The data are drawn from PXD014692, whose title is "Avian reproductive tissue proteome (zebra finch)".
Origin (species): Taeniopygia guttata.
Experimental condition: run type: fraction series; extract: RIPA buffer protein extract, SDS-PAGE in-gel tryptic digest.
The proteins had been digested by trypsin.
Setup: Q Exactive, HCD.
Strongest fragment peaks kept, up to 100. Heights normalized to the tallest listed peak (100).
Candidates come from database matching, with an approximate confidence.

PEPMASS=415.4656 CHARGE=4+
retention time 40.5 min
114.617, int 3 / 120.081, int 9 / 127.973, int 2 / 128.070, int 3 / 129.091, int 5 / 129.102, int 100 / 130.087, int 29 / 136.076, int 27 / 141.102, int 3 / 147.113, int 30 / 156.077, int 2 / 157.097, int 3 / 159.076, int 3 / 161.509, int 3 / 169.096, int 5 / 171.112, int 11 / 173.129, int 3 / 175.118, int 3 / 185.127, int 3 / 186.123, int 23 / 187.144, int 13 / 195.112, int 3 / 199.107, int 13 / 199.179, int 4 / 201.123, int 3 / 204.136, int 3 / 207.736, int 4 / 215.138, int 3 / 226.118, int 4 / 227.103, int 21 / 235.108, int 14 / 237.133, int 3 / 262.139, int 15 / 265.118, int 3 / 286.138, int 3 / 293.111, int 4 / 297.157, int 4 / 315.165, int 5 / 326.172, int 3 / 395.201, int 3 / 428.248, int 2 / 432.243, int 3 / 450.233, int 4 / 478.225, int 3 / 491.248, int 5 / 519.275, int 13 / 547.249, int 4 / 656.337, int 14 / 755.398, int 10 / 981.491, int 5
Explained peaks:
- 129.102: y1-18
- 147.113: y1
- 130.087: y1-17
- 136.076: imm(Y)
- 262.139: y2
- 656.337: y6
- 519.275: y5
- 171.112: b2
- 755.398: y7
- 981.491: y9
- 315.165: internal GKE
- 491.248: y9^2
- 297.157: internal GKE-18
- 141.102: b3-18^2
- 326.172: internal PEV
- 478.225: internal GKEY
- 395.201: internal VHSA
- 432.243: y4
- 286.138: internal AVD
- 428.248: b4
Shortlist:
- LGKEYSPEVHSAVDK	very high, 99%
Modifications: none
Formula: C73H115N19O25
Theoretical neutral mass: 1657.8312 Da
Error: +1.3 ppm
Matched intensity: 63%
Cleavages seen: 9 of 14
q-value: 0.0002
Precursor neutral mass: 1657.833 Da
Order taken from the database: L1-G2, K3-E4, Y5-S6, P7-E8, A12-V13